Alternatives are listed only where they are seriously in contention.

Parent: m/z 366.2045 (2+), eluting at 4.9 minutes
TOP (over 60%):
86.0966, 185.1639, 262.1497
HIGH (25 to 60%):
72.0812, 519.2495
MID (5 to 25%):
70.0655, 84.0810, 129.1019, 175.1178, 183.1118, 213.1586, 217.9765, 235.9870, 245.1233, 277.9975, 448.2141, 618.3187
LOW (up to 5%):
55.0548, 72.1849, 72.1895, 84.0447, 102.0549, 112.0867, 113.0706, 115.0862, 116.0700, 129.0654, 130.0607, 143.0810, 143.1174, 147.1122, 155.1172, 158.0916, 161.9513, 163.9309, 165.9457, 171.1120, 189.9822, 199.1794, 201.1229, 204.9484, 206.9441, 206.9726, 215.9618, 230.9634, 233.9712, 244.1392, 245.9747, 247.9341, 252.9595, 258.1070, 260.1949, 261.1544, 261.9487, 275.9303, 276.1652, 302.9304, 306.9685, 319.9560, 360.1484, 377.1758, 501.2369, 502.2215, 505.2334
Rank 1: LVAADSR
Confidence: high, 99%
Modifications: none; Molecular formula: C30H54N10O11; Calculated mass: 730.3974 Da; Precursor error: -4.0 ppm; Intensity explained: 77%; Bonds covered: 6 of 6; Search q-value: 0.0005; Species: Nitrospira moscoviensis
Marked peaks:
immonium L/I: 86.0966
y2: 262.1497
a2: 185.1639
immonium V: 72.0812
y5: 519.2495
b2: 213.1586
y1: 175.1178
y6: 618.3187
y2-NH3: 245.1233
y4: 448.2141
y1-NH3: 158.0916
y3: 377.1758
internal-AA-CO: 115.0862
immonium R-NH3: 112.0867
internal-VA-CO: 143.1174
internal-VA: 171.1120
internal-AA: 143.0810
y3-NH3: 360.1484
y5-H2O: 501.2369
internal-AAD: 258.1070
y5-NH3: 502.2215
y2-H2O: 244.1392

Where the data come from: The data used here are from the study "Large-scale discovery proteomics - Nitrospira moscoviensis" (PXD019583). This one is from Nitrospira moscoviensis. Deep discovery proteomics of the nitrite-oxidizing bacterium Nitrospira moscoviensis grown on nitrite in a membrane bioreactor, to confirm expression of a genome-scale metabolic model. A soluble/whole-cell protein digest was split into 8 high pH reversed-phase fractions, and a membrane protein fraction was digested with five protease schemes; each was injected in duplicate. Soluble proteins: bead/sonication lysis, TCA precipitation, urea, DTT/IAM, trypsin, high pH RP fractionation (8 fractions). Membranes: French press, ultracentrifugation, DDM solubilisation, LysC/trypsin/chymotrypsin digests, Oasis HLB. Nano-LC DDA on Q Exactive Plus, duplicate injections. Experimental condition: run type: fraction series; strain: M-1; genome: NZ_CP011801.1; material: cells; medium: NOB mineral salts medium with nitrite; setting: membrane bioreactor, steady state; extract: soluble protein fraction, high pH reversed-phase fractionated; fraction: high pH fraction 1. Cleavage enzyme: trypsin.